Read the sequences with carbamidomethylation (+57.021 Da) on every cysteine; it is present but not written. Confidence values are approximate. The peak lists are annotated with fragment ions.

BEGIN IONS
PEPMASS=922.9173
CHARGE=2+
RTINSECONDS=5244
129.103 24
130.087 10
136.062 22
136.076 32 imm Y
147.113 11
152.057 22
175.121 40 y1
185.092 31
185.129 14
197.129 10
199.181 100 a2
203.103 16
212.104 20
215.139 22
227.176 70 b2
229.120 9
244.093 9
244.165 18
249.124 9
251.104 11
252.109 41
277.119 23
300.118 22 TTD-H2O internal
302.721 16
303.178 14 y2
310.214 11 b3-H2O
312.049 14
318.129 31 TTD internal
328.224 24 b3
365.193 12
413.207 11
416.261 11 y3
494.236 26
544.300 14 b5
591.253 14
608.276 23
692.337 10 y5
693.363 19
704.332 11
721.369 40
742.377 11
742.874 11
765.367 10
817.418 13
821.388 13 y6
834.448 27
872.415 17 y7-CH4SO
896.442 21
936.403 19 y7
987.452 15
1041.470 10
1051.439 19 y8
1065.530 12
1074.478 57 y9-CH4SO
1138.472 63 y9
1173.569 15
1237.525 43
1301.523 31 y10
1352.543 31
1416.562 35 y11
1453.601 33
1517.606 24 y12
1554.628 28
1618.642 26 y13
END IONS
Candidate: LLTTDYSDDEEM[+15.9949]LQR - 99%
PTMs: oxidation on M12
Chemical formula: C76H121N19O32S
Calculated mass: 1843.8146 Da
Error: +3.0 ppm
Share of listed intensity explained: 47%
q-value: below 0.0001
Organism: Caenorhabditis elegans

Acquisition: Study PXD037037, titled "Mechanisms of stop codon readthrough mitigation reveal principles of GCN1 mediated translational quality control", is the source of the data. Species in the dataset: Caenorhabditis elegans and Homo sapiens. Proteins were subjected to digestion with trypsin. Instrument used: Q Exactive HF. Fragmentation used: HCD.